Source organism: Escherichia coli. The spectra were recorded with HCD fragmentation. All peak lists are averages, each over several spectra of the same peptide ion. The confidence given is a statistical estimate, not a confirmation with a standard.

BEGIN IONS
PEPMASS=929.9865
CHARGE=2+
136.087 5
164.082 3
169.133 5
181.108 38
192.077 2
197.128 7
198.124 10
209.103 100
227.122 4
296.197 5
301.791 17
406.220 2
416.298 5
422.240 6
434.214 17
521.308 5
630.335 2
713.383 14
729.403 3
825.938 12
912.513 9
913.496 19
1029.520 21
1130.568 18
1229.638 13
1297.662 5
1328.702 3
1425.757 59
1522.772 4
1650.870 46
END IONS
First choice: HAPQPVVTPEEEELRK [0.90]
Modifications: none
Elemental formula: C81H131N23O27
Calculated monoisotopic mass: 1857.9585 Da
Explained intensity: 83%
Bond coverage: 7 of 15
Protein: Pyruvate dehydrogenase [ubiquinone] (poxB, P07003)
Peak identities: 416.298 (y3 +LRK) | 1029.520 (y8) | 1130.568 (y9 +T) | 1229.638 (y10 +V) | 1328.702 (y11 +V) | 1425.757 (y12 +P) | 713.383 (y12^2) | 1650.870 (y14 +PQ) | 825.938 (y14^2) | 209.103 (b2 +HA) | 434.214 (b4 +PQ) | 630.335 (b6 +PV) | 729.403 (b7 +V) | 181.108 (a2) | 406.220 (a4) | 169.133 (internal PV-28) | 197.128 (internal PV) | 296.197 (internal PVV) | 422.240 (internal PQPV) | 521.308 (internal PQPVV)